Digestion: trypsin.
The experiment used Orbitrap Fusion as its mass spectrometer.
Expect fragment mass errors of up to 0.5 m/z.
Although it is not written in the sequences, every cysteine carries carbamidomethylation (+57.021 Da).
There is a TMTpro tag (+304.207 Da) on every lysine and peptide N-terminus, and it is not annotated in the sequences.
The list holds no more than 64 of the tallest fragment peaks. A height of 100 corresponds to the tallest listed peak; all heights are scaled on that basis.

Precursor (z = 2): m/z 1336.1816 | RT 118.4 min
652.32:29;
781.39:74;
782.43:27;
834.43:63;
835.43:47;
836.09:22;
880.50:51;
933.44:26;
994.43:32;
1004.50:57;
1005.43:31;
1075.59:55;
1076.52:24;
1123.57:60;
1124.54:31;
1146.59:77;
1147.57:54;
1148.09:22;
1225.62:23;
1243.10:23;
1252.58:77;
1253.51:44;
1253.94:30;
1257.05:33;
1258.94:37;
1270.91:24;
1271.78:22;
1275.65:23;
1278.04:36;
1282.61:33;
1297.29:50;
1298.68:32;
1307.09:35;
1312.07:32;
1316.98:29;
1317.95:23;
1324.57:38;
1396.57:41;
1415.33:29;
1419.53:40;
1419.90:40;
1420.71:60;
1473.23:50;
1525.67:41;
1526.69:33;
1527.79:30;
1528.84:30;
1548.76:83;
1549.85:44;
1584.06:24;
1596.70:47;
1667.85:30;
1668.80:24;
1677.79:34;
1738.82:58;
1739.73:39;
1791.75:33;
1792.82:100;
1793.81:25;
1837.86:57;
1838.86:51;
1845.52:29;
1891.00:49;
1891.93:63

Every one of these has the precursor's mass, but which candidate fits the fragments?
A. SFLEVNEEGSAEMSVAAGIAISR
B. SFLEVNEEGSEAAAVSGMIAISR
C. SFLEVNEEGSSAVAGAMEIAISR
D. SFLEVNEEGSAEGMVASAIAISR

SFLEVNEEGSEAAAVSGMIAISR (B). Number of matched b and y ions: 15 for A, 23 for B, 13 for C and 15 for D.

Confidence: secure
Explained peaks: 652.32 (b3); 781.39 (b4); 782.43 (b4 iso1); 834.43 (y8); 880.50 (b5); 933.44 (y9); 994.43 (b6); 1004.50 (y10); 1005.43 (y10 iso1); 1075.59 (y11); 1076.52 (y11 iso1); 1123.57 (b7); 1124.54 (b7 iso1); 1146.59 (y12); 1147.57 (y12 iso1); 1252.58 (b8); 1253.51 (b8 iso1); 1275.65 (y13); 1396.57 (b10); 1419.53 (y15); 1525.67 (b11); 1526.69 (b11 iso1); 1548.76 (y16); 1549.85 (y16 iso1); 1596.70 (b12); 1667.85 (b13); 1668.80 (b13 iso1); 1677.79 (y17); 1738.82 (b14); 1739.73 (b14 iso1); 1791.75 (y18); 1837.86 (b15); 1838.86 (b15 iso1); 1891.00 (y19); 1891.93 (y19 iso1)